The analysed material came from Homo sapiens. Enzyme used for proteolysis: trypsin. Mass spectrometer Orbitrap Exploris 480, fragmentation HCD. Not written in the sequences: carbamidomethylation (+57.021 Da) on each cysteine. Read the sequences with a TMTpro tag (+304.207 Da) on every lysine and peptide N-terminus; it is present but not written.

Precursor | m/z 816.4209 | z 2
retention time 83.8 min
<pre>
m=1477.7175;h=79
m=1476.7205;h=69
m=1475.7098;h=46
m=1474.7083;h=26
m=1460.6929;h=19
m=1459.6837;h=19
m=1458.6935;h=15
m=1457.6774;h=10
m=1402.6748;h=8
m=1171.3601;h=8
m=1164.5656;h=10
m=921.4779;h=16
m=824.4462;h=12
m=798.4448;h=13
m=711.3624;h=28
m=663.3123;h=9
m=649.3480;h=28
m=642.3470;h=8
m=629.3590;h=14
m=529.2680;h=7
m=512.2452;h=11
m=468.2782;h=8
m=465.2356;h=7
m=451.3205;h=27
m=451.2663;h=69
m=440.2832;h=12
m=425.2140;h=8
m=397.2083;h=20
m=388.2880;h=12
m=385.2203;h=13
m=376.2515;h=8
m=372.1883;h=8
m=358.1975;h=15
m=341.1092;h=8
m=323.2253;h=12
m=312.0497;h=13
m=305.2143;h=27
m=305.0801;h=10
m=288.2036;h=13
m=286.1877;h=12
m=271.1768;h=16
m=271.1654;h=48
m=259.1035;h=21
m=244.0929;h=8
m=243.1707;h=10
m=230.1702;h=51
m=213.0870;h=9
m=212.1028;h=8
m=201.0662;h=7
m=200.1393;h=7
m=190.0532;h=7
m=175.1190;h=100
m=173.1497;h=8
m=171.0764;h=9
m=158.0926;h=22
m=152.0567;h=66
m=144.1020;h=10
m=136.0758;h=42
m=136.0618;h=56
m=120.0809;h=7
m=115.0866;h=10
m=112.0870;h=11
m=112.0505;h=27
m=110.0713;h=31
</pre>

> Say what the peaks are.
ion	m/z
y1	175.1190
y3	451.2663
Y immonium	136.0758
b3	711.3624
tag ion	305.2143
y1-NH3	158.0926
y7	921.4779
y2-NH3	271.1768
y2	288.2036
b4	824.4462
a1	440.2832
R-NH3 immonium	112.0870
y9	1164.5656
y5-NH3	663.3123
b1	468.2782

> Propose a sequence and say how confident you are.
YNEIQNDYLR - secure, 99%